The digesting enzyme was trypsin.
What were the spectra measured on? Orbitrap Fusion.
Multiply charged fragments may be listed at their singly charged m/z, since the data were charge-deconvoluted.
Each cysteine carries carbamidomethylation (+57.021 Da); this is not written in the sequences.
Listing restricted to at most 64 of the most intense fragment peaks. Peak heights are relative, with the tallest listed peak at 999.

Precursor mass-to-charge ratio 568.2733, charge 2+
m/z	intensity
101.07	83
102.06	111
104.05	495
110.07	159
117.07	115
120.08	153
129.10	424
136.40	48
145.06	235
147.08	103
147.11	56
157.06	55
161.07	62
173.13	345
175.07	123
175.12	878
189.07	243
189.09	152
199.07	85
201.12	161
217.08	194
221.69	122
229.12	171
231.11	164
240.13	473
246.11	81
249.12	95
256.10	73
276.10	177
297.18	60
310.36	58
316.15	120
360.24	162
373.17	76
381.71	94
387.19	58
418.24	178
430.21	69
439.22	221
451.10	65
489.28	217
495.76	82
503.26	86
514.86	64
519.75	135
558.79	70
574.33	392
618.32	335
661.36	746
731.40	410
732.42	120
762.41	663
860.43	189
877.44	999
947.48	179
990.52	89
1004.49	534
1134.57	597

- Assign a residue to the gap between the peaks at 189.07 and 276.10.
  The observed gap, 87.03, agrees with the residue mass of serine (S), 87.03.

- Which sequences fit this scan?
  MGSELEEGKR
Assignment confidence: secure
Close rivals: none

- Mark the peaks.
  102.06 → imm E
104.05 → imm M
161.07 → a2
175.12 → y1
189.07 → b2
276.10 → b3
360.24 → y3
387.19 → internal GSEL
489.28 → y4
618.32 → y5
731.40 → y6
860.43 → y7
947.48 → y8
1004.49 → y9

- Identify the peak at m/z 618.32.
  m/z 618.32 is labelled y5, which refers to the last 5 residues (EEGKR), charge 1+.

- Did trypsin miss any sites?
  1 altogether: after K9.